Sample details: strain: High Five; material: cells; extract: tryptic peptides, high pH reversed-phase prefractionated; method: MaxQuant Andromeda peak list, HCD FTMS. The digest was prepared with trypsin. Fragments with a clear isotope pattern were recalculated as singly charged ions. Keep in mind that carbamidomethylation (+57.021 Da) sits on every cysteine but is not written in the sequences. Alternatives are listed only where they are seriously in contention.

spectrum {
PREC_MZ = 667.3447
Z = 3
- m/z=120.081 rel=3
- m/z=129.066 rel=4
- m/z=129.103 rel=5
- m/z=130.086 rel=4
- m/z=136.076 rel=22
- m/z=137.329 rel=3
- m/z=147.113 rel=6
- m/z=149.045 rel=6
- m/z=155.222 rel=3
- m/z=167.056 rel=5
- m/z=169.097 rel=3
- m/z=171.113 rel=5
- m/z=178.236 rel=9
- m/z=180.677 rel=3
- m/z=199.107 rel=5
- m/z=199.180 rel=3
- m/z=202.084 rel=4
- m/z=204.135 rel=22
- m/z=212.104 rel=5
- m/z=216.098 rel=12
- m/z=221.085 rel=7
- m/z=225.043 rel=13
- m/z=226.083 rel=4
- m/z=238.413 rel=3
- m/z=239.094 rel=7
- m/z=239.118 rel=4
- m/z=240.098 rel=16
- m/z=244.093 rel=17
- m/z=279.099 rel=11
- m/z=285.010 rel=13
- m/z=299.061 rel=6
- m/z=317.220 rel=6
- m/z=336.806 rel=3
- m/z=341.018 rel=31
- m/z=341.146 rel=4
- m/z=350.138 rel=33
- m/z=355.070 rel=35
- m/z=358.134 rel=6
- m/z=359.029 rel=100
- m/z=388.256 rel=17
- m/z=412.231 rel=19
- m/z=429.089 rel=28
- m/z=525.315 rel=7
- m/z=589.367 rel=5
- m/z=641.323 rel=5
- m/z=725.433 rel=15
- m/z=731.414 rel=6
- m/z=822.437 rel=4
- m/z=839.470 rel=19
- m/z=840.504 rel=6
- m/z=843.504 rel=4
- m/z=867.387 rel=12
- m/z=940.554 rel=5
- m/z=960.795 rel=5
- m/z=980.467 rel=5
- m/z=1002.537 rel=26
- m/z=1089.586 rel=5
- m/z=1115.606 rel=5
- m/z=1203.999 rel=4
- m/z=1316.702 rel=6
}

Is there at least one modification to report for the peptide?
None to report.

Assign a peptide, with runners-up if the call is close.
QQTPTQSNIYNSLLHQK (secure)

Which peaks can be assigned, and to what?
y(1) (147.113), y(3) (412.231), y(4) (525.315), y(6) (725.433), y(7) (839.470), y(8) (1002.537), y(11) (1316.702), y(1)-H2O (129.103), y(1)-NH3 (130.086), b(2)-NH3 (240.098), b(3)-NH3 (341.146), b(8)-H2O (867.387), int PTQSNI (641.323), imm Y (136.076)

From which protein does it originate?
Biogenesis of lysosome-related organelles complex 1 subunit 3 (LOC113505635, A0A7E5WTT3, Trichoplusia ni), residues 69 to 85.